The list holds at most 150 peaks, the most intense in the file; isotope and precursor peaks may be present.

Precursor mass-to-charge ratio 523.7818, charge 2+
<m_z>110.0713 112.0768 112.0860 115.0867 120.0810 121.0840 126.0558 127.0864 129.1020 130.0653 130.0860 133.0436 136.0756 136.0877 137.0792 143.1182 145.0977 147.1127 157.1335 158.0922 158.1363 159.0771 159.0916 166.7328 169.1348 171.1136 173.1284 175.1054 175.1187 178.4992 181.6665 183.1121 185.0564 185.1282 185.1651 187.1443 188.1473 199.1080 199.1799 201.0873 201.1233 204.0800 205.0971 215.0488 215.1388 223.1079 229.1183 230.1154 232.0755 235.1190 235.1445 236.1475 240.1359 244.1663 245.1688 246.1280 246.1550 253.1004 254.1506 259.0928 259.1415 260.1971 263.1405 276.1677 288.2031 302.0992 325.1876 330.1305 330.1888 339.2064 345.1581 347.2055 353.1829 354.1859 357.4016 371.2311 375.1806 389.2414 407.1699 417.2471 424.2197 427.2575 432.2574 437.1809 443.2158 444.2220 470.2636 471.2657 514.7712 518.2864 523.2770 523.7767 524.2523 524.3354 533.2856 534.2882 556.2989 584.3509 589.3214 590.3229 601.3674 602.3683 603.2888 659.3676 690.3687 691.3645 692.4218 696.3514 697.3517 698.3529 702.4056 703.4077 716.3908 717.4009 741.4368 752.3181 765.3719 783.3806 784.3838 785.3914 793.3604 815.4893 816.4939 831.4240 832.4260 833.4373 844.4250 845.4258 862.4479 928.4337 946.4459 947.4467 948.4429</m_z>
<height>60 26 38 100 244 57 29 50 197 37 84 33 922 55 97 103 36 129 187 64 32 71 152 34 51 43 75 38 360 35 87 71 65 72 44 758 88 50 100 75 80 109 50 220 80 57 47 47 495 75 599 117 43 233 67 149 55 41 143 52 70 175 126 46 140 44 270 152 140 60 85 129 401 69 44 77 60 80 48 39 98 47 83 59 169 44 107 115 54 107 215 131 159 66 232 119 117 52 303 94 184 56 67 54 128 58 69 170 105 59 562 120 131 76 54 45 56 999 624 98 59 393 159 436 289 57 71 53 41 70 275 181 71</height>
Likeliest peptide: AC(+57.02)IIAEELK
Probability: 99%
Runners-up: none found
Chemical formula: C45H79N11O15S
Monoisotopic mass: 1045.5478 Da
Share of listed intensity explained: 18%
Backbone bonds with an ion: 7 of 8
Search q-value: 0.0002
Protein: Long-chain-fatty-acid--AMP ligase FadD26 (fadD26, P9WQ43)
Residues: 50-58
Observed mass: 1045.549 Da
Stretches of unproven order: A1-C2
Fragment annotation: y1-H2O (129.1020); y1-NH3 (130.0860); immonium C(cam) (133.0436); y1 (147.1127); a2 (204.0800); b2 (232.0755); y2 (260.1971); b3 (345.1581); y3-H2O (371.2311); y3 (389.2414); y4 (518.2864); y5 (589.3214); y5 isotope (590.3229); y6 (702.4056); y6 isotope (703.4077); y7 (815.4893); y7 isotope (816.4939)
Further peaks fit a co-eluting peptide: VYSYWATR (2+), giving y1 (175.1187); b2 (263.1405); y2 (276.1677); y3 (347.2055); y4 (533.2856); y5 (696.3514); y6 (783.3806); y7 (946.4459)

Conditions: Species of origin: Mycobacterium tuberculosis H37Rv. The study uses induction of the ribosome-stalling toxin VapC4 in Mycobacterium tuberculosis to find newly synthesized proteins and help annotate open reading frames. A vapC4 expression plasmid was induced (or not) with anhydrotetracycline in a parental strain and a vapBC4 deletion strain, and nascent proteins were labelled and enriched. Proteolysis: trypsin. Spectra were acquired on Orbitrap Eclipse.